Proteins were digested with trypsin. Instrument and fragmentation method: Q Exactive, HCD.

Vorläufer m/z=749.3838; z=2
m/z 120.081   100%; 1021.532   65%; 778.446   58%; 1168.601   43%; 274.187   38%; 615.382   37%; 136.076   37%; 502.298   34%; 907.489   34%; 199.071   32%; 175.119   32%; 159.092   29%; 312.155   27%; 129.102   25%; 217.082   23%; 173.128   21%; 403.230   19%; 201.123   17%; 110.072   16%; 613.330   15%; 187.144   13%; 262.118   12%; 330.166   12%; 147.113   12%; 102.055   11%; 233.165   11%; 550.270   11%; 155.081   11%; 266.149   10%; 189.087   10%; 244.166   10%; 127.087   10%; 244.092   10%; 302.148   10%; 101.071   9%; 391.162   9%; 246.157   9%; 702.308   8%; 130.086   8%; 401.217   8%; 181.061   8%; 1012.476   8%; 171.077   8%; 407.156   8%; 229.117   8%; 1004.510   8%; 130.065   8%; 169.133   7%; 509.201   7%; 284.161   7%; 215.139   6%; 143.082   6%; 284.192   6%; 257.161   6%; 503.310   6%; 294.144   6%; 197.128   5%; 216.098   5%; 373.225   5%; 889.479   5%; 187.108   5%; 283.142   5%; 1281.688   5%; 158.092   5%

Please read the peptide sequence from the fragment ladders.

Charge 2+ and m/z 749.3838 put the neutral mass of the precursor at 1496.753 Da.

Stepping through the y ions from the C-terminus, beginning from water plus a proton (19.018):
y1 175.119: +156.101 = R
y2 274.187: +99.068 = V
y3 403.230: +129.043 = E
y4 502.298: +99.068 = V
y5 615.382: +113.084 = L/I
y6 778.446: +163.064 = Y
y7 907.489: +129.043 = E
y8 1021.532: +114.043 = N
y9 1168.601: +147.069 = F
y10 1281.688: +113.087 = L/I
What is left from the last y ion to MH+: 216.07 = possibly D + T, or E + S (order not shown)

Take a proton (1.007) as the start and read the b series from the N-terminus:
b2 217.082: +216.075 = possibly C + L/I, or D + T, or E + S (order not shown)
b3 330.166: +113.084 = L/I

These singly charged ions give only part of the sequence: [216.075]LFNEYLVEVR. Leu and Ile weigh the same, so both are written L.

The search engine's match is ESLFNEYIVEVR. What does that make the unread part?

The gap of 216.075 is ES, calculated 216.075.
Total: 1496.751 Da calculated, 1496.753 Da from the precursor.

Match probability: 99%
Assigned peaks:
y_1 +R	175.119
y_2 +V	274.187
y_3 +E	403.230
y_4 +V	502.298
y_5 +I	615.382
y_6 +Y	778.446
y_7 +E	907.489
y_8 +N	1021.532
y_9 +F	1168.601
y_10 +L	1281.688
b_2 +ES	217.082
b_3 +L	330.166
y_1-NH3	158.092
y_2-NH3	257.161
y_7-H2O	889.479
y_8-NH3	1004.510
b_2-H2O	199.071
b_3-H2O	312.155
b_6-H2O	702.308
a_1	102.055
a_2	189.087
SL-CO internal	173.128
SL internal	201.123
NE-CO internal	216.098
VE internal	229.117
NE internal	244.092
FN internal	262.118
FNE internal	391.162
NEY internal	407.156
imm. F	120.081
imm. Y	136.076